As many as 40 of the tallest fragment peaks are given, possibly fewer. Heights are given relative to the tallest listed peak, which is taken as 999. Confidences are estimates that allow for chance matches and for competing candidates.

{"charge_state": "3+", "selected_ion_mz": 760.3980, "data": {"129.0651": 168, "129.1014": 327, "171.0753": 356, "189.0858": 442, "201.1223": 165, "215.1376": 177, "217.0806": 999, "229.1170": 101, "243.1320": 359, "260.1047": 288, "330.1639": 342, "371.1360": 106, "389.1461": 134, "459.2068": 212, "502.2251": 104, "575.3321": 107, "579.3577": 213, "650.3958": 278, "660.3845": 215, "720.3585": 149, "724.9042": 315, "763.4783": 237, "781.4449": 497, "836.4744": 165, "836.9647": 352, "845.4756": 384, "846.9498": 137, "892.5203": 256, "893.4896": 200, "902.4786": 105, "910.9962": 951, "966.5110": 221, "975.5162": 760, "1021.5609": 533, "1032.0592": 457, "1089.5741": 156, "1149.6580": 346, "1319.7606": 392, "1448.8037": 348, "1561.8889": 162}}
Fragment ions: y_4 579.3577 | y_5 650.3958 | y_6 763.4783 | y_7 892.5203 | y_8 1021.5609 | y_9 1149.6580 | y_9++ 575.3321 | y_11 1319.7606 | y_11++ 660.3845 | y_12 1448.8037 | y_12++ 724.9042 | y_13 1561.8889 | y_13++ 781.4449 | y_14++ 845.4756 | y_15++ 910.9962 | y_16++ 975.5162 | y_17++ 1032.0592 | y_18++ 1089.5741 | b_2 217.0806 | b_3 330.1639 | b_4 459.2068 | y_1-H2O 129.1014 | y_14-H2O++ 836.4744 | y_14-NH3++ 836.9647 | y_15-NH3++ 902.4786 | y_16-H2O++ 966.5110 | a_2 189.0858 | internal-DL-CO 201.1223 | internal-DL 229.1170 | internal-MQ 260.1047
Proposed peptides:
1) TDLEMQIEGLKEELAYLK[Formyl]K - 0.75
2) none of these - 0.25
Measured neutral mass: 2278.172 Da

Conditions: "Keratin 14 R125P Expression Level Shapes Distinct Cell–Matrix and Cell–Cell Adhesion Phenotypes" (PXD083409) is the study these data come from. Sample species: Homo sapiens. Conditions of this sample: material: integrin adhesion complexes from keratinocytes; time: 72 h culture; extract: DTBP-crosslinked integrin adhesion complex isolation, in-gel trypsin digestion. Proteolytic enzyme: trypsin. Measurements were performed with Q Exactive HF as the instrument.